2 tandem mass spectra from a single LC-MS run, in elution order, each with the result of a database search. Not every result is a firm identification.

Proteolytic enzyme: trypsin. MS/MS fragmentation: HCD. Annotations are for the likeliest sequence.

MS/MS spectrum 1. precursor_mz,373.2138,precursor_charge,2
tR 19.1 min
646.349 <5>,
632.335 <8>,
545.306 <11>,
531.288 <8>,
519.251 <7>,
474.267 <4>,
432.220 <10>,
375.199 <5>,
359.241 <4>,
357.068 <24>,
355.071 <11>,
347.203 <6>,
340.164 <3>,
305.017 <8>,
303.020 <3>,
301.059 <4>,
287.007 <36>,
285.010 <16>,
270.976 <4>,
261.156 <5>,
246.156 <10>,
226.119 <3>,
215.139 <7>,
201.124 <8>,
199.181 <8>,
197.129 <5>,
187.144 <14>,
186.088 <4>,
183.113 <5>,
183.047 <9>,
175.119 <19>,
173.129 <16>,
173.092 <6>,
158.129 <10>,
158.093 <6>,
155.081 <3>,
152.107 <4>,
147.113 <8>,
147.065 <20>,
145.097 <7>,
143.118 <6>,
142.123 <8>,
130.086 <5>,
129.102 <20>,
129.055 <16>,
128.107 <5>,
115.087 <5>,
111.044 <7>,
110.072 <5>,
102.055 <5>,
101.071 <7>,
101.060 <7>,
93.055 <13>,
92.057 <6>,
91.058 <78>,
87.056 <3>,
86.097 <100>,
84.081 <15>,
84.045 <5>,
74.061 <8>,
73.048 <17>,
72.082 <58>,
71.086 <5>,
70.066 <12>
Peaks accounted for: {"175.119": "y1", "246.156": "y2", "359.241": "y3", "474.267": "y4", "545.306": "y5", "201.124": "b2", "158.093": "y1-NH3", "183.113": "b2-H2O", "173.129": "a2", "86.097": "imm(L/I)"}
Candidates:
#1 SLADIAR - 0.65
#2 VTLDAAR - 0.05

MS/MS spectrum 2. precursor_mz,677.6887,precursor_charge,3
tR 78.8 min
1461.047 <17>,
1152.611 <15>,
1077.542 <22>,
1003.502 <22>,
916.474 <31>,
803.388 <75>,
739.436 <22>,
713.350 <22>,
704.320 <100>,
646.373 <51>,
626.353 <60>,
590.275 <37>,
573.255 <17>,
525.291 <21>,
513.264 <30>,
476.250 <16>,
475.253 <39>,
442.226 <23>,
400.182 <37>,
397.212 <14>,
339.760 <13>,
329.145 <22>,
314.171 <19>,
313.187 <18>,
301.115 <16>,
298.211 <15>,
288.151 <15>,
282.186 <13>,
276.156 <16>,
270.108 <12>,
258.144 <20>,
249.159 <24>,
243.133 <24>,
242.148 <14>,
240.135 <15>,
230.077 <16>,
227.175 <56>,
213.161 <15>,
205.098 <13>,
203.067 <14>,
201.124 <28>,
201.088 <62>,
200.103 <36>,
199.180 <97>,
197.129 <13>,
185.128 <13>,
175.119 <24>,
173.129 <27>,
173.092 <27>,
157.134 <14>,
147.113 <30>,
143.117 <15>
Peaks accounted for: {"147.113": "y1", "276.156": "y2", "475.253": "y4", "590.275": "y5", "704.320": "y6", "803.388": "y7", "916.474": "y8", "1003.502": "y9", "227.175": "b2", "298.211": "b3", "626.353": "b6", "739.436": "b7", "258.144": "y2-H2O", "573.255": "y5-NH3", "199.180": "a2", "157.134": "int IA-CO", "173.092": "int AE-CO", "173.129": "int SL-CO", "185.128": "int IA", "200.103": "int AQ", "201.088": "int AE", "201.124": "int SL", "213.161": "int LV", "230.077": "int ND", "242.148": "int QI", "243.133": "int IE", "301.115": "int NDA", "313.187": "int AQI", "314.171": "int IAE", "329.145": "int EAQ", "400.182": "int AEAQ", "442.226": "int EAQI"}
Candidates:
#1 IIAEAQIEASSLVNDAQEK at M+2 - 0.99
PTMs: none